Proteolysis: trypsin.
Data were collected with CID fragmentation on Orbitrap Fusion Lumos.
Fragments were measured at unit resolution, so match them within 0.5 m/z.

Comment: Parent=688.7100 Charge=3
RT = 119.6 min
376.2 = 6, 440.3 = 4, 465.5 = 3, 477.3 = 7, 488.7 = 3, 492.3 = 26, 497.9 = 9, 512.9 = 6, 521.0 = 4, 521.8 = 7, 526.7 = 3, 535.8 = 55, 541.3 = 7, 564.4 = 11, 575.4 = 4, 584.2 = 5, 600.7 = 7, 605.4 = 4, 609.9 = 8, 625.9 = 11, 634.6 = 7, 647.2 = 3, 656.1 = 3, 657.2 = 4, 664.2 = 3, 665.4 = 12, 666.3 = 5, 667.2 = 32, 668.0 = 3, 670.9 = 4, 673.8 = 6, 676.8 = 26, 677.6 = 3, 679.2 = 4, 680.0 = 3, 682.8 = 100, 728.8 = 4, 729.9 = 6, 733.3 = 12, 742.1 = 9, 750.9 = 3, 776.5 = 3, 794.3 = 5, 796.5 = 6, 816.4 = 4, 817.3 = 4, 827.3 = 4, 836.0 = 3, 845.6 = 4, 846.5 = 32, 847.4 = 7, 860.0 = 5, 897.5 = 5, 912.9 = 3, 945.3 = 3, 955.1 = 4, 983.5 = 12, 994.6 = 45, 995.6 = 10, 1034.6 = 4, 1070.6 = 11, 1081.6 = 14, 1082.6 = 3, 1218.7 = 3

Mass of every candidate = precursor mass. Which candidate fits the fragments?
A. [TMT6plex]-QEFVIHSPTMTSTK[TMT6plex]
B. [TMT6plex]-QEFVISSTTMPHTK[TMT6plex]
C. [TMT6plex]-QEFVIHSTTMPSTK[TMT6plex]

[TMT6plex]-QEFVIHSPTMTSTK[TMT6plex], choice A.

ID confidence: near certain, 99%
Fragment annotation: 376.2 (y1) | 477.3 (y2) | 492.3 (b6^2+) | 497.9 (y7^2+) | 535.8 (b7^2+) | 541.3 (y8^2+) | 564.4 (y3) | 609.9 (y9^2+) | 625.9 (b9-18^2+) | 665.4 (y4) | 682.8 (precursor-18^3+) | 733.3 (b4) | 742.1 (b11-18^2+) | 750.9 (b11^2+) | 796.5 (y5) | 846.5 (b5) | 847.4 (b5 13C) | 897.5 (y6) | 983.5 (b6) | 994.6 (y7) | 995.6 (y7 13C) | 1070.6 (b7) | 1081.6 (y8) | 1082.6 (y8 13C) | 1218.7 (y9)